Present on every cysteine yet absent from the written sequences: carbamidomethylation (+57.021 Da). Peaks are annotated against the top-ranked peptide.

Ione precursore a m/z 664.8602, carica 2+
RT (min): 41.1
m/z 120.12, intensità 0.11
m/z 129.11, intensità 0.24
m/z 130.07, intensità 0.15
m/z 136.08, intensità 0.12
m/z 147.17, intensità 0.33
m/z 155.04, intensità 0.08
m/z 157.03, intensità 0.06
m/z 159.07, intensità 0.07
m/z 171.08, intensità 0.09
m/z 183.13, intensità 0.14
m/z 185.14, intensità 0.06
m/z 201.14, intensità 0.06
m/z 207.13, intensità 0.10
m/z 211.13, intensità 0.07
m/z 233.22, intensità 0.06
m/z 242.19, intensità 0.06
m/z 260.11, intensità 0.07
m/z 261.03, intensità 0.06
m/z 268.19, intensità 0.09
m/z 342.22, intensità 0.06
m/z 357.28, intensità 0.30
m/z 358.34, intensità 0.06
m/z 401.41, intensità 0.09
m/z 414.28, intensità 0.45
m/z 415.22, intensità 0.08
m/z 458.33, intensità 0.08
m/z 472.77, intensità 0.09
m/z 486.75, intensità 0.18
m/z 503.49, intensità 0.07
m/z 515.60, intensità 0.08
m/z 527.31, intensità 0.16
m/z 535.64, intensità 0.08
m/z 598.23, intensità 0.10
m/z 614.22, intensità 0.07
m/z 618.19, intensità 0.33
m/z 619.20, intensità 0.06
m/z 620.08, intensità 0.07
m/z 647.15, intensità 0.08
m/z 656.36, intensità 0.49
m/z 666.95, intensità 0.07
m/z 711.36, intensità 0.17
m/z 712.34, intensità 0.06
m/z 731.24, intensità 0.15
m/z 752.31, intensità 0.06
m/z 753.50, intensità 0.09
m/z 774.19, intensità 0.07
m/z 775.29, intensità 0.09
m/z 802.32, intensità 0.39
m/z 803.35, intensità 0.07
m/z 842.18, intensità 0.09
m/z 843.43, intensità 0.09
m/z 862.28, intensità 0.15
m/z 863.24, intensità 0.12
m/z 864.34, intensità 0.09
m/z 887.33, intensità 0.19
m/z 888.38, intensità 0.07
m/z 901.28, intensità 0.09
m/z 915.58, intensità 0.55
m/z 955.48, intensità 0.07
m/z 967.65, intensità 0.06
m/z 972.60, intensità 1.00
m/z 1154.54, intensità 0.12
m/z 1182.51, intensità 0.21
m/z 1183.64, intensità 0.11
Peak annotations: y1 +K at 147.17, y2 +L at 260.11, y3 +P at 357.28, y4 +G at 414.28, y5 +L at 527.31, y6 +A at 598.23, y7 +I at 711.36, b4 at 618.19, b5 +I at 731.24, b6 +A at 802.32, b7 +L at 915.58, b8 +G at 972.60, b8++ at 486.75, b10 +PL at 1182.51, y2-H2O at 242.19, b8-NH3 at 955.48, a1 or y1-H2O at 129.11, y10-H2O or a10 at 1154.54, immonium W at 159.07, y3 isotope at 358.34, y4 isotope at 415.22, b4 isotope at 619.20, y7 isotope at 712.34, b6 isotope at 803.35, b10 isotope at 1183.64
Matches:
1. RCWDIALGPLK, confident
Formula: C60H97N17O15S
Monoisotopic mass: 1327.7071 Da
Explained intensity: 58%
Bonds covered: 7 of 10
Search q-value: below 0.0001
Protein: ER membrane protein complex subunit 4 (EMC4, Q5J8M3)
Location: 68-78
Taxon: Homo sapiens
Measured neutral mass: 1327.706 Da
Order not fixed by the main ion series: R1-D4

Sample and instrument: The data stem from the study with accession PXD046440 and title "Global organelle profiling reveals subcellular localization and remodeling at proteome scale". Organisms in this study: Homo sapiens and Human coronavirus OC43. Native immunoprecipitation of endogenously tagged proteins from HEK293 cells, on-bead tryptic digestion; reverse-phase nanoLC (EasyNano 1200) coupled to Orbitrap Fusion Lumos. Sample details: strain: HEK293; material: cells. Peptides were generated by digestion with trypsin. Spectra were recorded on Orbitrap Fusion Lumos using HCD fragmentation. Fragment m/z values are accurate only to about 0.5.